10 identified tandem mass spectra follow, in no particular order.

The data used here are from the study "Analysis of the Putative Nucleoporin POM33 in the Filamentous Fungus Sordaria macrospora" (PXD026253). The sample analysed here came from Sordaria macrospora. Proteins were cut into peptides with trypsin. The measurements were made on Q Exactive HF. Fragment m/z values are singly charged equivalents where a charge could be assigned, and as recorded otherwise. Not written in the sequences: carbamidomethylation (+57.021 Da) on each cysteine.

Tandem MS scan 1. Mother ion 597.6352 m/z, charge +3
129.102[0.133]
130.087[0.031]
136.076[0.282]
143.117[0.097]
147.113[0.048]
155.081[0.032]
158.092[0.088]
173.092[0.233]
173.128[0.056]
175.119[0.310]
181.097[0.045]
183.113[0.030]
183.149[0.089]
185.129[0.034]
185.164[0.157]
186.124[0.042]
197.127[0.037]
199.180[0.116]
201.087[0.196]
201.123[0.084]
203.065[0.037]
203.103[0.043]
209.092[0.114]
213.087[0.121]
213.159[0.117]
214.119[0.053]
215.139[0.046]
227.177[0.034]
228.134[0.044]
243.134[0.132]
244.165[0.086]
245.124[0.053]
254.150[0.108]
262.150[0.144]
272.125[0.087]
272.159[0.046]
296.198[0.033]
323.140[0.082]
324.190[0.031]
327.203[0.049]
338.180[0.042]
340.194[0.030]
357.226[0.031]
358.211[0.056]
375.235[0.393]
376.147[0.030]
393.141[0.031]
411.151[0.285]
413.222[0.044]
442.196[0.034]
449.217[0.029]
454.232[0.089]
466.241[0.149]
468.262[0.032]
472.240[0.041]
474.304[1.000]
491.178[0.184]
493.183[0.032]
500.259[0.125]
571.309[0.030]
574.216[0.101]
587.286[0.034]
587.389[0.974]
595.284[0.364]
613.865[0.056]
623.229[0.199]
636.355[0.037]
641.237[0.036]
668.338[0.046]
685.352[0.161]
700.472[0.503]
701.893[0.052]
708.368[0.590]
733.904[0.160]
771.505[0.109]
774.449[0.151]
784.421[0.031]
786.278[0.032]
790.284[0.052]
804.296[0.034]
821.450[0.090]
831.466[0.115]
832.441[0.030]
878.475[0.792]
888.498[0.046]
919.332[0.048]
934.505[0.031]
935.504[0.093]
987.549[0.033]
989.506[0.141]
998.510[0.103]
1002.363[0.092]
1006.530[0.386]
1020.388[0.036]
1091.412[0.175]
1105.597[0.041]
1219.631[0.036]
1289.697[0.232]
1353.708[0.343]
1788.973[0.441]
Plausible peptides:
1) EPSDPDYDTALLVLSR, 0.90
Chemical formula: C78H123N19O29
Error: +5.8 ppm
Species: Sordaria macrospora
Order not fixed by the main ion series: E1-D6
Fragment annotation:
175.119,y1
262.150,y2
375.235,y3
474.304,y4
587.389,y5
700.472,y6
771.505,y7
641.237,b6
804.296,b7
919.332,b8
1020.388,b9
1091.412,b10
158.092,y1-17
245.124,y2-17
357.226,y3-18
358.211,y3-17
209.092,b2-18
411.151,b4-18
623.229,b6-18
1002.363,b9-18
376.147,int PDY
491.178,int DPDY
136.076,imm. Y

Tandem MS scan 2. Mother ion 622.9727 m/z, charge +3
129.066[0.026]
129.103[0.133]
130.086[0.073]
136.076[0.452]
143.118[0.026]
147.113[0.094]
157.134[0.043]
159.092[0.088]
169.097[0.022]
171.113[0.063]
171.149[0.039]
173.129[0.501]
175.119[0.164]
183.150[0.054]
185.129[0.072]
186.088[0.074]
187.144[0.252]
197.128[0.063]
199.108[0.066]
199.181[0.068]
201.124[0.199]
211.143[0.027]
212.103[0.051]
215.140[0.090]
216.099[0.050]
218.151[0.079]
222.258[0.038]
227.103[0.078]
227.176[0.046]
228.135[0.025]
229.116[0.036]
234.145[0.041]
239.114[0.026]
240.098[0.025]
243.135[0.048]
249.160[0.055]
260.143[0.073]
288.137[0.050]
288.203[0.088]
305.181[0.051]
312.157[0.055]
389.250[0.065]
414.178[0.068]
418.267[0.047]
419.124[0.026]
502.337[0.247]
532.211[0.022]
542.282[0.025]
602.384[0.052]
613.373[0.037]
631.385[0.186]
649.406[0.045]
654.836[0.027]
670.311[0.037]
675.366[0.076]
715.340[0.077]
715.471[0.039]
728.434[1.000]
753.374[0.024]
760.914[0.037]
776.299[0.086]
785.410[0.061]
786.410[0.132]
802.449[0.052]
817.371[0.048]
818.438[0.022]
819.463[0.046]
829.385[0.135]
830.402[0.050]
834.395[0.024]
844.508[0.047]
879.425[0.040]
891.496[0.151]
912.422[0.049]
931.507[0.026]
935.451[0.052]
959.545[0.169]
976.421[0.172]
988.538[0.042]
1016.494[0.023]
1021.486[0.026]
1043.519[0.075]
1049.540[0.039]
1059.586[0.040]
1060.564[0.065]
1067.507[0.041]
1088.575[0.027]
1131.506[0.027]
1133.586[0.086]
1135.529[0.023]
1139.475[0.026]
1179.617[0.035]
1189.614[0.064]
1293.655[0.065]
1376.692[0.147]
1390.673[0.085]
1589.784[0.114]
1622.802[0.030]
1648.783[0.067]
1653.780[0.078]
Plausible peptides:
1) SLFEHTGGM(+15.99)YPELITR, 0.98
Chemical formula: C83H127N21O26S
Error: -1.0 ppm
Species: Sordaria macrospora
Order not fixed by the main ion series: S1-L2, F3-E4, H5-T6, I14-T15
Fragment annotation:
175.119,y1
389.250,y3
502.337,y4
631.385,y5
728.434,y6
891.496,y7
1390.673,y12
201.124,b2
715.340,b6
829.385,b8
976.421,b9
1139.475,b10
613.373,y5-18
1088.575,y10-64
1648.783,y14-18
912.422,b9-64
173.129,a2
187.144,int IT-28
197.128,int IT-18
199.108,int PE-28
199.181,int LI-28
215.140,int IT
216.099,int TGG
227.103,int PE
227.176,int LI
239.114,int HT
243.135,int EL
414.178,int FEH
136.076,imm. Y

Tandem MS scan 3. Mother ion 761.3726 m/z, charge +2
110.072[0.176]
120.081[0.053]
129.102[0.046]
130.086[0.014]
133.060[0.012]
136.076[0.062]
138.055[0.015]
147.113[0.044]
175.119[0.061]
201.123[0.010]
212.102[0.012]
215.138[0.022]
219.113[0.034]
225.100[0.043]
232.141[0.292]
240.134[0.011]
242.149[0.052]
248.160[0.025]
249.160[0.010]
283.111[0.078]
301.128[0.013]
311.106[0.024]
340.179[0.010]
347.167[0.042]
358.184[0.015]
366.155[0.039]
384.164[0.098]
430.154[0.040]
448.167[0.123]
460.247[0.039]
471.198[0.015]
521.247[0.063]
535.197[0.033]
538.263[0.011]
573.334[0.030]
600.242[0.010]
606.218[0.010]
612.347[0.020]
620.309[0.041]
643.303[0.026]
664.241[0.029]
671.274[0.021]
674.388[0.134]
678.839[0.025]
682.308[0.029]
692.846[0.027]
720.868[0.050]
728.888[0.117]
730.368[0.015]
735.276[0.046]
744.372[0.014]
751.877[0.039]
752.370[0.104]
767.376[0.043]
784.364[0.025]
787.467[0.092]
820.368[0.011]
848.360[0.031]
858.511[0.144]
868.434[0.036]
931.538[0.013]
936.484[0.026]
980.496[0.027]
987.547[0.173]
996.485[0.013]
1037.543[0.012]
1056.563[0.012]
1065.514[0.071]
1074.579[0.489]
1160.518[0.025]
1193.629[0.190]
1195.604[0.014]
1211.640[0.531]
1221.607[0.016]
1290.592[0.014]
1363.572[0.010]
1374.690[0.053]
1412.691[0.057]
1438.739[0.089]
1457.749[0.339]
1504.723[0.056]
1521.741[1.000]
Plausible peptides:
1) M(+15.99)YHSEAITLLDGR, 0.99
Chemical formula: C65H104N18O22S
Error: +0.9 ppm
Species: Sordaria macrospora
Order not fixed by the main ion series: none
Fragment annotation:
175.119,y1
232.141,y2
347.167,y3
460.247,y4
573.334,y5
674.388,y6
787.467,y7
858.511,y8
987.547,y9
1074.579,y10
1211.640,y11
1374.690,y12
311.106,b2
448.167,b3
535.197,b4
664.241,b5
735.276,b6
848.360,b7
1290.592,b11
1056.563,y10-18
1193.629,y11-18
384.164,b3-64
430.154,b3-18
471.198,b4-64
600.242,b5-64
671.274,b6-64
784.364,b7-64
283.111,a2
820.368,a7
752.370,precursor-18(2+)
1521.741,precursor
215.138,int IT
225.100,int HS
301.128,int YH
110.072,imm. H
136.076,imm. Y

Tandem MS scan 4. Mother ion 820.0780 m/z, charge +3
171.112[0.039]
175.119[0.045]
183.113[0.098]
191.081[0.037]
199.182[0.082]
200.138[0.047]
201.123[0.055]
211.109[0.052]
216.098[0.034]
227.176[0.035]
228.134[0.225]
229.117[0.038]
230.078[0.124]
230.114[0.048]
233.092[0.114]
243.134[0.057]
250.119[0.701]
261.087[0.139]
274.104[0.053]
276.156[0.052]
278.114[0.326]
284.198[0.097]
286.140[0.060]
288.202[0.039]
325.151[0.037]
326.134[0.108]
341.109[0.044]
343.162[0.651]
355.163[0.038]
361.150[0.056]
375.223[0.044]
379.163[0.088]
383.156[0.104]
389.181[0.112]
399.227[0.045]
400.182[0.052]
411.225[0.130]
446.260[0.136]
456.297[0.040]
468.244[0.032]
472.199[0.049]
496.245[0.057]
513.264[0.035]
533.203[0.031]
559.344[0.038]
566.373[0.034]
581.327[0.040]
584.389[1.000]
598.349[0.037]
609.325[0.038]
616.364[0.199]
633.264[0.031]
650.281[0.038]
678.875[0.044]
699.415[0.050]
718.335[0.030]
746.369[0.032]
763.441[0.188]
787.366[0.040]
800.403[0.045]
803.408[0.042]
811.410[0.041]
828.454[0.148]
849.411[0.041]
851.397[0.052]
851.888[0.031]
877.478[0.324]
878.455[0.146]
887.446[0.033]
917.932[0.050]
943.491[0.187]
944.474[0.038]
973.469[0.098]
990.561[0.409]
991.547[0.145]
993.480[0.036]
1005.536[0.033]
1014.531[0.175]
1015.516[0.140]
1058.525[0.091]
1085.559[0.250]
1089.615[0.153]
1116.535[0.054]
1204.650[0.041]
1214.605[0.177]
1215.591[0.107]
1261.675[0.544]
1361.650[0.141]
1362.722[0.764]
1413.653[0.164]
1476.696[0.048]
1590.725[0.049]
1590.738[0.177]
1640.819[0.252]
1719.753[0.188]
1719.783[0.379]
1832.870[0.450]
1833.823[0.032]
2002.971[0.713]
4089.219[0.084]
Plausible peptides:
1) LNDLGLIENDFEAADEDPALRK, 0.99
Chemical formula: C106H168N28O39
Error: +4.0 ppm
Species: Sordaria macrospora
Order not fixed by the main ion series: L1-N2, D10-F11, P18-K22
Fragment annotation:
584.389,y5
699.415,y6
828.454,y7
943.491,y8
1014.531,y9
1085.559,y10
1214.605,y11
1476.696,y13
1590.738,y14
1719.783,y15
1832.870,y16
973.469,y17(2+)
2002.971,y18
1058.525,y19(2+)
228.134,b2
343.162,b3
513.264,b5
787.366,y14-17(2+)
851.397,y15-18(2+)
851.888,y15-17(2+)
993.480,y18-17(2+)
211.109,b2-17
325.151,b3-18
326.134,b3-17
496.245,b5-17
609.325,b6-17
200.138,a2
171.112,int LG
199.182,int LI-28
201.123,int DL-28
227.176,int LI
229.117,int DL
230.078,int ND
243.134,int IE
284.198,int LGL
286.140,int DLG
399.227,int DLGL
400.182,int NDLG

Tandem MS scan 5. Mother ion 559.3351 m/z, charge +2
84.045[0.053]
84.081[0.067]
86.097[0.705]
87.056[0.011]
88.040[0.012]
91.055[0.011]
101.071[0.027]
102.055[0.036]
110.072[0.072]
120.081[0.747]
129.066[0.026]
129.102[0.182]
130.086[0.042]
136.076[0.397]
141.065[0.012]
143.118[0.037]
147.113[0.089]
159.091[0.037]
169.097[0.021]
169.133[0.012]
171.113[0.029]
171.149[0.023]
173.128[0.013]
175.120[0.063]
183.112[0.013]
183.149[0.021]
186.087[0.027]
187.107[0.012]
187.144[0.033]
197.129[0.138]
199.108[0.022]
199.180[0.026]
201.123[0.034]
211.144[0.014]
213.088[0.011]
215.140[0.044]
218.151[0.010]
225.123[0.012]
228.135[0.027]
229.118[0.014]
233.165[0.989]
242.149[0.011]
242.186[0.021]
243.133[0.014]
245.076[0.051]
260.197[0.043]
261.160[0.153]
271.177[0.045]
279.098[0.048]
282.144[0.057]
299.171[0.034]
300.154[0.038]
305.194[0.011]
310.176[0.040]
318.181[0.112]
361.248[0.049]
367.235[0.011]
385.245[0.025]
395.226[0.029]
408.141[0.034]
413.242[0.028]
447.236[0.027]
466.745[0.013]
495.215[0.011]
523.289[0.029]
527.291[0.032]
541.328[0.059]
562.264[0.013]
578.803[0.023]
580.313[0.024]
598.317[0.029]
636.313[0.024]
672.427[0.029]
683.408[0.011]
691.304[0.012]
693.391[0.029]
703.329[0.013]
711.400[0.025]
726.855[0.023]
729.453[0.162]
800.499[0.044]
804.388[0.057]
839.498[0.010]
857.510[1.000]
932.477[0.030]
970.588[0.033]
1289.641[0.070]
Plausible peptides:
1) FIGAGLPTTLK, 0.99
Chemical formula: C53H88N12O14
Error: +1.2 ppm
Species: Sordaria macrospora
Order not fixed by the main ion series: L6-T8
Fragment annotation:
147.113,y1
260.197,y2
361.248,y3
672.427,y6
729.453,y7
857.510,y9
970.588,y10
261.160,b2
318.181,b3
129.102,y1-18
130.086,y1-17
242.186,y2-18
541.328,y5-18
839.498,y9-18
233.165,a2
101.071,int GA-28
129.066,int GA
143.118,int IG-28
171.113,int IG
183.149,int LP-28
186.087,int GAG
187.144,int TL-28
197.129,int TL-18
199.108,int PT
211.144,int LP
215.140,int TL
242.149,int IGA
282.144,int PTT-18
299.171,int IGAG
300.154,int PTT
413.242,int LPTT
84.081,imm. K-17
86.097,imm. L/I
120.081,imm. F

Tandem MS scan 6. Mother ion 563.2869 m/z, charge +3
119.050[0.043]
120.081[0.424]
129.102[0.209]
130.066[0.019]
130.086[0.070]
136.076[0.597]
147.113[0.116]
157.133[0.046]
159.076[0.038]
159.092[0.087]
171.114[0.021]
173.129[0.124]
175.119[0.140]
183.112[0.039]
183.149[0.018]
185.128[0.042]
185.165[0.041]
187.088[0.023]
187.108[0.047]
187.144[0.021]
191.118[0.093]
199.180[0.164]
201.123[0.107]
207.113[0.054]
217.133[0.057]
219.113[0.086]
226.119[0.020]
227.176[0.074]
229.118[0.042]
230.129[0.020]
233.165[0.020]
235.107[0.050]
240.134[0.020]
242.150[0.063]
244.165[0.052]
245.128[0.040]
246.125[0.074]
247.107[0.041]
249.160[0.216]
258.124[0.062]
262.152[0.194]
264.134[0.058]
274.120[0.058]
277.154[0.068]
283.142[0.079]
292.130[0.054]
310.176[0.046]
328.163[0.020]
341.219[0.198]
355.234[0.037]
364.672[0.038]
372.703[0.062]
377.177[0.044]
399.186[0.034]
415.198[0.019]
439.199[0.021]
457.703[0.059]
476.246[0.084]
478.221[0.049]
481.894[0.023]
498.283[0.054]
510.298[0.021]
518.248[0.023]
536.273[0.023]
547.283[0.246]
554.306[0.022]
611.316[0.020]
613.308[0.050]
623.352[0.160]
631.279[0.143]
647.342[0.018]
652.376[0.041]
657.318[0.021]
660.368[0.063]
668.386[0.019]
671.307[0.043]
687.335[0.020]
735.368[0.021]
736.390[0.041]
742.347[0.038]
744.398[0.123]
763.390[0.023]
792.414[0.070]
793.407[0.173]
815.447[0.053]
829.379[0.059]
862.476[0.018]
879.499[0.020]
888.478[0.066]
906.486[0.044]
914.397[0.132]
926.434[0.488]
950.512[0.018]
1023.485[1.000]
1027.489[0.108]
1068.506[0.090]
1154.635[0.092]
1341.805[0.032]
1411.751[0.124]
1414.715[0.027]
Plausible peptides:
1) LLQYFPPSEDSHVR, 0.99
Chemical formula: C77H114N20O23
Error: +1.4 ppm
Species: Sordaria macrospora
Order not fixed by the main ion series: Y4-F5, S11-V13
Fragment annotation:
175.119,y1
498.283,y4
613.308,y5
742.347,y6
829.379,y7
415.198,y7(2+)
926.434,y8
1023.485,y9
227.176,b2
355.234,b3
199.180,a2
439.199,int QYF
120.081,imm. F
136.076,imm. Y

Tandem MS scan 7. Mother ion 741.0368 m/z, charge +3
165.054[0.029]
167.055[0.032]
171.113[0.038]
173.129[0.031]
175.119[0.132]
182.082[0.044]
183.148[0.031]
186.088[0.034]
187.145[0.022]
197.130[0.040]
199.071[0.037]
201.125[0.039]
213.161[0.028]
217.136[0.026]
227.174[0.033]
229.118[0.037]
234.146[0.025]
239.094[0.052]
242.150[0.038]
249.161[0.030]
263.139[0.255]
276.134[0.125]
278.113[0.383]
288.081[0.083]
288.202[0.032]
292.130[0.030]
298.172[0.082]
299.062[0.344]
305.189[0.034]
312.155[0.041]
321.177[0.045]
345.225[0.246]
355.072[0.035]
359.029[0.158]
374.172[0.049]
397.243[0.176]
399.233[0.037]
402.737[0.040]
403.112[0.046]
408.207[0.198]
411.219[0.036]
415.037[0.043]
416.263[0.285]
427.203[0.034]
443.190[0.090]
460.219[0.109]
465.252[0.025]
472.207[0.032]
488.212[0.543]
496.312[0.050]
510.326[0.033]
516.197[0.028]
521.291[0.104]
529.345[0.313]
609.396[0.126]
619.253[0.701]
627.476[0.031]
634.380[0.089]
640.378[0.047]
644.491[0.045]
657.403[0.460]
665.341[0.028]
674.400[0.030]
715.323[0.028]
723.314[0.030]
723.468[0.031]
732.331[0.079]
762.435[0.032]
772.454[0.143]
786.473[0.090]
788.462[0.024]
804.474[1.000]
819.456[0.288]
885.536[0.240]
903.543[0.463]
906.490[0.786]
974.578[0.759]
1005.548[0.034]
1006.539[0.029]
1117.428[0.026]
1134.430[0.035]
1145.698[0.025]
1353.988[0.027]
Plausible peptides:
1) (-17.03)-QVYNMLDDDGIAVFQLAGLR, 0.99
Chemical formula: C99H153N25O31S
Error: +0.0 ppm
Species: Sordaria macrospora
Order not fixed by the main ion series: Q1-Y3, D7-G10
Fragment annotation:
175.119,y1
288.202,y2
345.225,y3
416.263,y4
529.345,y5
657.403,y6
804.474,y7
402.737,y7(2+)
903.543,y8
974.578,y9
374.172,b3
488.212,b4
619.253,b5
732.331,b6
1134.430,b10
399.233,y4-17
640.378,y6-17
715.323,b6-17
1117.428,b10-17
460.219,a4
171.113,int GI
201.125,int LD-28
229.118,int LD
242.150,int QL
263.139,int VY
276.134,int FQ
278.113,int YN
288.081,int DDG
403.112,int DDDG

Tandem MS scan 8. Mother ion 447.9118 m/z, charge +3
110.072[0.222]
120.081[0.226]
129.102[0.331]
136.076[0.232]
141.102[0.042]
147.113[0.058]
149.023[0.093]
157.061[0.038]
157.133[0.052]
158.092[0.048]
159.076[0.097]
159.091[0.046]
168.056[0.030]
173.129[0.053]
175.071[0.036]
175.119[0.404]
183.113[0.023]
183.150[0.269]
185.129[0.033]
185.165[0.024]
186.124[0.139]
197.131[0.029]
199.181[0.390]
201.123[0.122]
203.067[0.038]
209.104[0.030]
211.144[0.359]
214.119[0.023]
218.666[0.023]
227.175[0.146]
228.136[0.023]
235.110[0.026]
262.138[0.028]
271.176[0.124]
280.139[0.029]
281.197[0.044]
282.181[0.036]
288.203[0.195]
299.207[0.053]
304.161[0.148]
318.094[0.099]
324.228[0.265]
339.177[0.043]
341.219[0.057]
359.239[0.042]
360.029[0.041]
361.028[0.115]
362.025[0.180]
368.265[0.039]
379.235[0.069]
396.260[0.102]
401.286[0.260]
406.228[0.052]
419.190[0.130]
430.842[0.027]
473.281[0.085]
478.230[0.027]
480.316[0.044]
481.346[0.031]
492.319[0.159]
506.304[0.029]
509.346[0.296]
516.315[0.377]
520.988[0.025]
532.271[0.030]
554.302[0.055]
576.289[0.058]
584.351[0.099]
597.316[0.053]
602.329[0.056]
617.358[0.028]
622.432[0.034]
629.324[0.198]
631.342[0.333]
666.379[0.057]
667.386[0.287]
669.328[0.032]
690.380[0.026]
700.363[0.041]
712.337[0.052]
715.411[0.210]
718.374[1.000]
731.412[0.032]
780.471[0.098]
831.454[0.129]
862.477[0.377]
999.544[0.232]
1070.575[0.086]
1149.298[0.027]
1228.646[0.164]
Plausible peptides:
1) LSAAHFLEQGLR, 0.99
Chemical formula: C60H96N18O17
Error: -4.8 ppm
Species: Sordaria macrospora
Order not fixed by the main ion series: Q9-G10
Fragment annotation:
175.119,y1
288.203,y2
473.281,y4
602.329,y5
715.411,y6
862.477,y7
999.544,y8
1070.575,y9
1228.646,y11
201.123,b2
158.092,y1-17
271.176,y2-17
183.113,b2-18
173.129,a2
280.139,int AAH
110.072,imm. H
120.081,imm. F

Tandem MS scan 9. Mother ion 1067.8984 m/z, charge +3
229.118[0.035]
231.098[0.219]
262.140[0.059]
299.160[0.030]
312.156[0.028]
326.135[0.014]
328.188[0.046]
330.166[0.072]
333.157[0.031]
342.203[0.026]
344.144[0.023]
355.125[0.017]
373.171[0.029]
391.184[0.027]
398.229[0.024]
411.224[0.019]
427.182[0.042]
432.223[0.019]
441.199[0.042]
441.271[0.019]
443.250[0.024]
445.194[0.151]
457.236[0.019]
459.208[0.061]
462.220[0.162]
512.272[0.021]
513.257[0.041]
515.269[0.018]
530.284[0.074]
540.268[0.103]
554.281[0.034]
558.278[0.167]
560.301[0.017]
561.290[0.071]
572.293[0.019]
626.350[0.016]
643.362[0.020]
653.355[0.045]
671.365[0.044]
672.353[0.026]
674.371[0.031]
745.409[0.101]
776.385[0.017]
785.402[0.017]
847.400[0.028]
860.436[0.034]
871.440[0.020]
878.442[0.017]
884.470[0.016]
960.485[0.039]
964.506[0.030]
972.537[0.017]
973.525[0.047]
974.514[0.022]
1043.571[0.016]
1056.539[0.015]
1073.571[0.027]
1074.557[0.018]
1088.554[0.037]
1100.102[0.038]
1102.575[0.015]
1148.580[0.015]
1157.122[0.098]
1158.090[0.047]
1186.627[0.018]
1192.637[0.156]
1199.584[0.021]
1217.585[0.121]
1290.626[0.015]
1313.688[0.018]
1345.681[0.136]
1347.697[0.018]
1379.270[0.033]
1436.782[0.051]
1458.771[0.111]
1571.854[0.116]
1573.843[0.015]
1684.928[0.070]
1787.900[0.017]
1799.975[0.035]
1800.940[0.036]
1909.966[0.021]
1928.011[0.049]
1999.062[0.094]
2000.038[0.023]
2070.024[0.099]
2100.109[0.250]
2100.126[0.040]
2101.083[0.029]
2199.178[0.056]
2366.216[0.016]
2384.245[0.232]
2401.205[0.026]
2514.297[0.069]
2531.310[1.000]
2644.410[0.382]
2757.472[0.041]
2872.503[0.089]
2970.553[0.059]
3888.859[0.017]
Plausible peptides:
1) TEVDLIFANVTAQDILLKEDLDALVAEDK, 0.99
Chemical formula: C142H233N33O50
Error: +0.9 ppm
Species: Sordaria macrospora
Order not fixed by the main ion series: T1-E2, D28-K29
Fragment annotation:
262.140,y2
391.184,y3
462.220,y4
561.290,y5
674.371,y6
745.409,y7
860.436,y8
973.525,y9
1088.554,y10
1217.585,y11
1345.681,y12
1458.771,y13
1571.854,y14
1684.928,y15
1799.975,y16
1928.011,y17
964.506,y17(2+)
1999.062,y18
2100.109,y19
2199.178,y20
1100.102,y20(2+)
1157.122,y21(2+)
2384.245,y22
1192.637,y22(2+)
2531.310,y23
2644.410,y24
2757.472,y25
1379.270,y25(2+)
2872.503,y26
1436.782,y26(2+)
231.098,b2
330.166,b3
445.194,b4
558.278,b5
671.365,b6
1102.575,b10
373.171,y3-18
1199.584,y11-18
1148.580,y21-17(2+)
2366.216,y22-18
2514.297,y23-17
1313.688,y24-18(2+)
312.156,b3-18
427.182,b4-18
540.268,b5-18
653.355,b6-18
871.440,b8-18
530.284,a5
643.362,a6
229.118,int EV
326.135,int EVD-18
328.188,int VDL
333.157,int FAN
342.203,int DLI
344.144,int EVD
432.223,int FANV
441.271,int VDLI

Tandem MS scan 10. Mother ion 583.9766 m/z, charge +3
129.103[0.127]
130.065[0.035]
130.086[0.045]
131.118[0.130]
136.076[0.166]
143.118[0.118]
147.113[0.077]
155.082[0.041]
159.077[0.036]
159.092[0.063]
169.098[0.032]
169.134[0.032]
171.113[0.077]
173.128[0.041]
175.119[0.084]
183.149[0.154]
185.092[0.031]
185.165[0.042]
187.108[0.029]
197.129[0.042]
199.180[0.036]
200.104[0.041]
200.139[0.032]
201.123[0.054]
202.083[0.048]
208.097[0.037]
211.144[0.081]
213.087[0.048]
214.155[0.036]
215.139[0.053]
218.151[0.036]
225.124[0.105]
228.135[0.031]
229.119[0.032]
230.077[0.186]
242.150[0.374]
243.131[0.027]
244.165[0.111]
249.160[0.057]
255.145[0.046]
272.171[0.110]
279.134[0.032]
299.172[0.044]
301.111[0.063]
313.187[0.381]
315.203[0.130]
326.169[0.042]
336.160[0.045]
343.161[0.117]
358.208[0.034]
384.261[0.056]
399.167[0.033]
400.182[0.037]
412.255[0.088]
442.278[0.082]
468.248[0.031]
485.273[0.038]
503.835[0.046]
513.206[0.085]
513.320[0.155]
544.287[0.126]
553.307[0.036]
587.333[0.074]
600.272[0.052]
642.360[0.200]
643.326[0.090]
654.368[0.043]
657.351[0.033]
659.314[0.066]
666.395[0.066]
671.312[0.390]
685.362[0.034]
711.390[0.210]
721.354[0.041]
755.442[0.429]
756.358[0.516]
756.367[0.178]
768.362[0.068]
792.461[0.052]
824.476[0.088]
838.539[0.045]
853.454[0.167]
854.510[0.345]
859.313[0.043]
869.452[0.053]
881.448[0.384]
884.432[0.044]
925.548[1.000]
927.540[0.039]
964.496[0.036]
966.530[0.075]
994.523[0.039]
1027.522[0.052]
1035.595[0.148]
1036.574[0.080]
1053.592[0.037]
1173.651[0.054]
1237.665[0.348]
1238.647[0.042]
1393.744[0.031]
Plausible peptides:
1) VADNIPIDM(+15.99)VITHPAK, 0.90
Chemical formula: C77H128N20O24S
Error: -2.9 ppm
Species: Sordaria macrospora
Order not fixed by the main ion series: V1-A2, D3-N4, P6-I7, D8-V10, T12-H13
Fragment annotation:
147.113,y1
218.151,y2
315.203,y3
553.307,y5
666.395,y6
1027.522,y9
1237.665,y11
171.113,b2
400.182,b4
129.103,y1-18
130.086,y1-17
200.139,y2-18
201.123,y2-17
143.118,a2